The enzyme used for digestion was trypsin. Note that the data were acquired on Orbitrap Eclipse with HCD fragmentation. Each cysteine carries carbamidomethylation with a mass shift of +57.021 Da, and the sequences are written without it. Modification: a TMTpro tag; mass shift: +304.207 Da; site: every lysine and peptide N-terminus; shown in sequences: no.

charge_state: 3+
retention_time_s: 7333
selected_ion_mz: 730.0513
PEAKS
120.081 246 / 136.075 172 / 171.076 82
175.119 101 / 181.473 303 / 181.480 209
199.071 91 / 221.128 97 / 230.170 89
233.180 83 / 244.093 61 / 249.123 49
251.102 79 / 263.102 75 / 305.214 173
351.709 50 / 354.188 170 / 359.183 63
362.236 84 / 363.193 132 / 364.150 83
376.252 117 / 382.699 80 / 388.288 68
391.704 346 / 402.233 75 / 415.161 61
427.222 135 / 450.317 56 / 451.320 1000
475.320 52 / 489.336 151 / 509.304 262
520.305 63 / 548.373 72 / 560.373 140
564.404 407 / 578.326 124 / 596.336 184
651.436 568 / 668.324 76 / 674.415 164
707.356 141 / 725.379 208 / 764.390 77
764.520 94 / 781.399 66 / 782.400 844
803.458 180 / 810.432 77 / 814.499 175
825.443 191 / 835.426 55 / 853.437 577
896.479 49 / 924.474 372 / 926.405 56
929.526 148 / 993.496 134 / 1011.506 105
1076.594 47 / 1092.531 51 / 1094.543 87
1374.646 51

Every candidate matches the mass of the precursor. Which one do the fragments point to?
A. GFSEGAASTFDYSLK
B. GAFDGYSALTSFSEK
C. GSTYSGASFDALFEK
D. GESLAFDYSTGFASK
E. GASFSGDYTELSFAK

GFSEGAASTFDYSLK, listed as A. Matching the b and y ions to the spectrum gives 15 for A, 2 for B, 2 for C, 2 for D and 3 for E.

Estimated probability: 99%
Peak annotations: 451.320 (y(1)) | 782.400 (b(5)) | 853.437 (b(6)) | 651.436 (y(3)) | 564.404 (y(2)) | 924.474 (b(7)) | 509.304 (b(2)) | 120.081 (imm F) | 725.379 (b(4)) | 825.443 (a(6)) | 596.336 (b(3)) | 814.499 (y(4)) | 305.214 (tag ion) | 136.075 (imm Y) | 929.526 (y(5)) | 993.496 (b(8)-H2O) | 578.326 (b(3)-H2O) | 1011.506 (b(8)) | 221.128 (internal TF-CO) | 1094.543 (b(9)-H2O) | 362.236 (b(1)) | 364.150 (internal FSE) | 251.102 (internal YS) | 764.390 (b(5)-H2O) | 263.102 (internal FD) | 835.426 (b(6)-H2O) | 1374.646 (b(11)) | 896.479 (a(7)) | 249.123 (internal TF) | 1076.594 (y(6))